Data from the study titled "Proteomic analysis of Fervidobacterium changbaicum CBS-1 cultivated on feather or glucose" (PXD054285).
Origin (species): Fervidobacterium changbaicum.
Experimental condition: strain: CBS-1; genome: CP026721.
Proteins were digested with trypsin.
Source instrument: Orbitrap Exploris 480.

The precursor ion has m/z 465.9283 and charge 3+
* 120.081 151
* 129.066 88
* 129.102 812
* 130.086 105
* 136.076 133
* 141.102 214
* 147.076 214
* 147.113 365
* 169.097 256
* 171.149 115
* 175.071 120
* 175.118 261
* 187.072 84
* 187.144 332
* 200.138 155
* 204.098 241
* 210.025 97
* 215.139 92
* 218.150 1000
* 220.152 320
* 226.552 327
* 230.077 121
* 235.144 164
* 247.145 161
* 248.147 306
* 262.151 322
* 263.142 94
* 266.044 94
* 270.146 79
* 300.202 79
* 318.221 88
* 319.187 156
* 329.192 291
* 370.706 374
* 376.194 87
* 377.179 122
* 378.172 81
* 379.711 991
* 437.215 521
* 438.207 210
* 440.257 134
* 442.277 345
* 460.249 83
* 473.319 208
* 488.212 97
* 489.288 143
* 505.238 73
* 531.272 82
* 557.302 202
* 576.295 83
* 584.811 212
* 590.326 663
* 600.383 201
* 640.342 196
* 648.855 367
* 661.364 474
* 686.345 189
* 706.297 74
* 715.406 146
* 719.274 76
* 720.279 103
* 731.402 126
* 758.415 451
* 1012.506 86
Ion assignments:
| m/z | ion |
|---|---|
| 175.118 | y1 |
| 329.192 | y3 |
| 442.277 | y4 |
| 557.302 | y5 |
| 686.345 | y6 |
| 1012.506 | y9 |
| 584.811 | y10++ |
| 648.855 | y11++ |
| 270.146 | y5-H2O++ |
| 576.295 | y10-NH3++ |
| 640.342 | y11-NH3++ |
| 460.249 | precursor-NH3+++ |
Rank 1: VKRPTQEDLGPR
Conf.: 99%
Mods: none | Monoisotopic mass: 1394.7630 Da | Bond coverage: 8 of 11 | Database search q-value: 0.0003 | Protein: L-threonine 3-dehydrogenase (CBS1_05695, A0ABX5QUQ6) | Species: Fervidobacterium changbaicum | Measured neutral mass: 1394.763 Da | Cleavage: one end was not made by the enzyme | Residues the ladder does not order: P4-Q6, G10-P11